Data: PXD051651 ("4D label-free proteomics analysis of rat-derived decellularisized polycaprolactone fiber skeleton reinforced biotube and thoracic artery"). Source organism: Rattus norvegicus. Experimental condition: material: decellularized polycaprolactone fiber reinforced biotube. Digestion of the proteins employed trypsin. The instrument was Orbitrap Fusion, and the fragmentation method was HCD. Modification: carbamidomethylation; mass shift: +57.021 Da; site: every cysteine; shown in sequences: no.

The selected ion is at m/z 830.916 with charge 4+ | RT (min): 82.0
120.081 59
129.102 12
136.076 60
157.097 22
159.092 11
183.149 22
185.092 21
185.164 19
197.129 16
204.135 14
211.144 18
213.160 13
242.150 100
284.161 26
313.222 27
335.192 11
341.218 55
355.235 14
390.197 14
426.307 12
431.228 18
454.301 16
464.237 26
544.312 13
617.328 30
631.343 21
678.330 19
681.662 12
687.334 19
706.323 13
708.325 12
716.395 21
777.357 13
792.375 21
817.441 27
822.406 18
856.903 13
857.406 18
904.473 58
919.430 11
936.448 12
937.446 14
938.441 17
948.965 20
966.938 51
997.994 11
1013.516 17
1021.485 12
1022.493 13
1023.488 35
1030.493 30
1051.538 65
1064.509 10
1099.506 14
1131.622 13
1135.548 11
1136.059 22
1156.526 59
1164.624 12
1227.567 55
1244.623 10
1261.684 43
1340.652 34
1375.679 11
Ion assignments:
F immonium 120.081
y_1-H2O 129.102
Y immonium 136.076
a_2 157.097
int PL-CO 183.149
b_2 185.092
int PV 197.129
y_2 204.135
int PL 211.144
b_3 284.161
y_4 390.197
b_4 431.228
b_5 544.312
y_6 617.328
y_12++ 631.343
b_18+++ 687.334
y_7 716.395
y_8 817.441
y_9 904.473
b_17++ 948.965
b_18-H2O++ 1021.485
b_18++ 1030.493
y_10 1051.538
b_20++ 1135.548
y_11 1164.624
y_12 1261.684
b_12-H2O 1340.652
Candidate: SPVFLFEDHTGKPTPENYPLFSTVNIADGK [high]
PTMs: none
From protein: Collagen alpha-1(XI) chain (Col11a1, P20909)
Residues: 133-162
Neutral mass: 3319.635 Da